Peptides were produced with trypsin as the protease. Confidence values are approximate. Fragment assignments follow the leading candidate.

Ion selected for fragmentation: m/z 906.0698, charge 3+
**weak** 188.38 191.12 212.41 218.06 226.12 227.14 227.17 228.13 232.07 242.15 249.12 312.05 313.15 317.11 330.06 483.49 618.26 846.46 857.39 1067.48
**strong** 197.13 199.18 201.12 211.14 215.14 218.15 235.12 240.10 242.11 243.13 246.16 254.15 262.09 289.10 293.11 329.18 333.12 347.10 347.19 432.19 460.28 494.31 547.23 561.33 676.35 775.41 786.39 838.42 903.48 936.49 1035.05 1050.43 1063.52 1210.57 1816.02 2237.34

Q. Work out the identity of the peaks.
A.
197.13  int(TL-H2O)
201.12  y2-NH3
215.14  int(TL)
218.06  int(C(+57.02)G)
218.15  y2
228.13  int(GAV)
232.07  int(C(+57.02)A)
243.13  int(LE)
262.09  b2
289.10  int(C(+57.02)GA)
293.11  int(YE)
329.18  y3-H2O
333.12  b3
347.19  y3
432.19  b4
460.28  y4
561.33  y5
676.35  y6
775.41  y7
846.46  y8
903.48  y9
1063.52  y10
1210.57  y11

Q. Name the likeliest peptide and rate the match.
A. {"TC(+57.02)AVFGSGDTAYEFFC(+57.02)GAVDTLEAK": "99%"}

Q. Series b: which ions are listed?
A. b2, b3 and b4.

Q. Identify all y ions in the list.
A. y2, y3, y4, y5, y6, y7, y8, y9, y10 and y11.

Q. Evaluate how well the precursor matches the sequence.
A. The m/z calculates to 906.0684, so the error is +1.6 ppm.

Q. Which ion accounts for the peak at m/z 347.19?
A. The peak at m/z 347.19 is assigned to y3, which represents the last 3 residues (EAK), charge 1+.